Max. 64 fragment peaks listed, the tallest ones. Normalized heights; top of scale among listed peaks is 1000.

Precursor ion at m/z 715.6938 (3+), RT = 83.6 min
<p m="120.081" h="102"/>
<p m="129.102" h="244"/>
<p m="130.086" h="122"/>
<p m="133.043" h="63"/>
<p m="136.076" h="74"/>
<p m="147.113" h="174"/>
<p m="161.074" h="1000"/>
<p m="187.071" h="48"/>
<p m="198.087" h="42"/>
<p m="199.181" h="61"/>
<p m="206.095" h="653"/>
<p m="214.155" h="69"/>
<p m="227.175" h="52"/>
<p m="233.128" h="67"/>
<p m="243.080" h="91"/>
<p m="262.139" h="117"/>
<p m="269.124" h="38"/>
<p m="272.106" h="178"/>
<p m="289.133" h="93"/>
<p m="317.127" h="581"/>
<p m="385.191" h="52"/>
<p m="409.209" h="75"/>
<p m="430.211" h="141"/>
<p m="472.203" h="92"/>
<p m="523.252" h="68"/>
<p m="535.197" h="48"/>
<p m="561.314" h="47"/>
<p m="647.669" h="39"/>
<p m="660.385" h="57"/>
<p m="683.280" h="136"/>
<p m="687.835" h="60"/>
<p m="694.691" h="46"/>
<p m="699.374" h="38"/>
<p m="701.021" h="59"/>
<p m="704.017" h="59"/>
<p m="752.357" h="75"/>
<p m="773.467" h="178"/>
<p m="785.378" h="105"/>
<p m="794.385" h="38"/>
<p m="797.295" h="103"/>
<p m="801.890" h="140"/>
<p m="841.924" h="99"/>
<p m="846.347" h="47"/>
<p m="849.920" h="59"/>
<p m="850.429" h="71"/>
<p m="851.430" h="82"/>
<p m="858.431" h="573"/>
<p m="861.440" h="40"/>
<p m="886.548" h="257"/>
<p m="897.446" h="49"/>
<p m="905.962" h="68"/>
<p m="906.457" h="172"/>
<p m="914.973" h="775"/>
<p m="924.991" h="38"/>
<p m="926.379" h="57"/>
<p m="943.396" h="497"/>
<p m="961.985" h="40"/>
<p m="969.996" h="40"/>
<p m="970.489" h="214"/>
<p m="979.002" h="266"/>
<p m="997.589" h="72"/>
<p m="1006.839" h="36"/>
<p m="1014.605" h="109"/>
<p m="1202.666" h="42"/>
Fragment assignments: imm(F) 120.081; y1-H2O 129.102; y1-NH3 130.086; imm(C(cam)) 133.043; imm(Y) 136.076; y1 147.113; a1 161.074; internal IL-CO 199.181; internal IL 227.175; y2 262.139; a2 289.133; b2 317.127; y3 409.209; b3 430.211; y7++ 472.203; y4 523.252; internal PYC(cam)N 535.197; internal ERFK 561.314; y5 683.280; y10++ 687.835; y11++ 752.357; internal PYC(cam)NFD 797.295; y12++ 801.890; y6 846.347; y13-NH3++ 849.920; y13-NH3++ isotope 850.429; y13++ 858.431; y14-H2O++ 905.962; y14-NH3++ 906.457; y14++ 914.973; y7 943.396; y15-H2O++ 969.996; y15-NH3++ 970.489; y15++ 979.002; b9 1202.666
Proposed peptide: (cam)-MQILVERFKPYC(cam)NFDK (0.80) or M(cam)QILVERFKPYC(cam)NFDK (0.10)
Precursor neutral mass: 2144.060 Da

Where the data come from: Digestion protease: trypsin. Spectra were recorded on Orbitrap Exploris 480 using HCD fragmentation.